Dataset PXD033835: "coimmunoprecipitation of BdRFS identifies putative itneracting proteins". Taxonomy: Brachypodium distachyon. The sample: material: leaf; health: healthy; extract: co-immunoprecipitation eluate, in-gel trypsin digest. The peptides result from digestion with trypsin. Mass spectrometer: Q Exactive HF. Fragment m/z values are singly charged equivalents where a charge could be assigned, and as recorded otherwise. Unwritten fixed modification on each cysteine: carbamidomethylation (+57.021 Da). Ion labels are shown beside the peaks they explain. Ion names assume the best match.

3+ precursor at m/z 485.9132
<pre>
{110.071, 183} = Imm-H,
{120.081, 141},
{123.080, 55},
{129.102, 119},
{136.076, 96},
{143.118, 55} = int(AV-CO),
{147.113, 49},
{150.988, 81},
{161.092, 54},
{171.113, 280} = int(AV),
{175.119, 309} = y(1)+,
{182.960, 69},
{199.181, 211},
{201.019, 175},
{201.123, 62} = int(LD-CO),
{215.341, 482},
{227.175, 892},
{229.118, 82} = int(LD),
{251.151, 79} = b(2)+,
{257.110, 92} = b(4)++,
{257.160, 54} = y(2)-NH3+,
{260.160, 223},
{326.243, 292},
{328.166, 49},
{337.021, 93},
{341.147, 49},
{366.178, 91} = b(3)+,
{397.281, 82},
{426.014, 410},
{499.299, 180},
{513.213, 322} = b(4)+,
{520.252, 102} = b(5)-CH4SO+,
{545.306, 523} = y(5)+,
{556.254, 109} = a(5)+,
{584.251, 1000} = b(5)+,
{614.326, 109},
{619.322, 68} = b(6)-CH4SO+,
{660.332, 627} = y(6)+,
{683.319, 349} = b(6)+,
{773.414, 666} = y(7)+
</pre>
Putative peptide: HLDM[+15.9949]AVLDGS[+27.9949]VVR
Chance of being right: 85%
Alternative assignments: anything else (15%)
Mods: oxidation on M4 and formylation on S10; Molecular formula: C61H102N18O21S; Calculated mass: 1454.7188 Da; Precursor error: -0.7 ppm; Intensity explained: 56%; Bond coverage: 8 of 12; Protein: Uncharacterized protein (LOC100827723, I1IQE0); Organism: Brachypodium distachyon; Order not fixed by the main ion series: H1-L2, G9-V12